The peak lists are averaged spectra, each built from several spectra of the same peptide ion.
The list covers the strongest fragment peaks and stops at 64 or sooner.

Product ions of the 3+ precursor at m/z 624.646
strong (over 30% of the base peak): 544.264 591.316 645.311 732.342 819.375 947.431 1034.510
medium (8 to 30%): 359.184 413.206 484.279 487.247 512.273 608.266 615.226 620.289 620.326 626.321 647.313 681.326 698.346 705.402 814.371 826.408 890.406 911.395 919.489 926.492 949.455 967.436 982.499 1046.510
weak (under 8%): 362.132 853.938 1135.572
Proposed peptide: AVNQVWQVGASSTGGAPDK
Match probability: 99%
Calculated monoisotopic mass: 1870.9173 Da; Share of listed intensity explained: 59%
Peaks accounted for:
359.184  y3+ +PDK
487.247  y5+ +GA
544.264  y6+ +G
645.311  y7+ +T
732.342  y8+ +S
819.375  y9+ +S
890.406  y10+ +A
947.431  y11+ +G
1046.510  y12+ +V
413.206  b4+
512.273  b5+ +V
698.346  b6+ +W
826.408  b7+ +Q
982.499  b9+ +VG
681.326  b6-NH3+
484.279  a5+

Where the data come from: Taxon: Zea mays. The experiment used CID for fragmentation.